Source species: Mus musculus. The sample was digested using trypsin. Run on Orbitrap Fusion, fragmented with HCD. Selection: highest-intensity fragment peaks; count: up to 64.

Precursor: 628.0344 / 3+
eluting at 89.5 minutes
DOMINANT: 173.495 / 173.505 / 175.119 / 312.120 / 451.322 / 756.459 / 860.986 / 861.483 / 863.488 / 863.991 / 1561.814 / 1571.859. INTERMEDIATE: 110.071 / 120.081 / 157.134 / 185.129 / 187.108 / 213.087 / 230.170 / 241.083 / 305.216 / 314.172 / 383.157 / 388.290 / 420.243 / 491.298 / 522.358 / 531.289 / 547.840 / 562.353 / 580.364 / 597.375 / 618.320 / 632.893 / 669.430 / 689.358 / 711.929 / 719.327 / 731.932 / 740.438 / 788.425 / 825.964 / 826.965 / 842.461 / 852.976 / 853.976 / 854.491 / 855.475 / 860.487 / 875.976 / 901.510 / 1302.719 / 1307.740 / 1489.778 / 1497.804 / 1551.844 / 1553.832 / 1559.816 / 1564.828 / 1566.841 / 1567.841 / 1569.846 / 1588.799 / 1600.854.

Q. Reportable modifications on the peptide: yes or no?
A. Affirmative: a TMTpro tag on the N-terminus and a TMTpro tag on K2.

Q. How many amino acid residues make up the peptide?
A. 12 residues in total.

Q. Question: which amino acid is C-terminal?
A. Arginine, symbol R.

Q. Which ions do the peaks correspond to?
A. y1 at 175.12, y5 at 531.29, y6 at 618.32, y7 at 689.36, y8 at 788.43, y9 at 901.51, y11²⁺ at 731.93, b1 at 420.24, b3²⁺ at 491.30, b4²⁺ at 547.84, b5²⁺ at 597.38, b6²⁺ at 632.89, b8²⁺ at 711.93, b9²⁺ at 740.44, b11²⁺ at 854.49, whole tag at 305.22

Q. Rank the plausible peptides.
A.
  [TMTpro]-DK[TMTpro]ELVASAGLDR 99%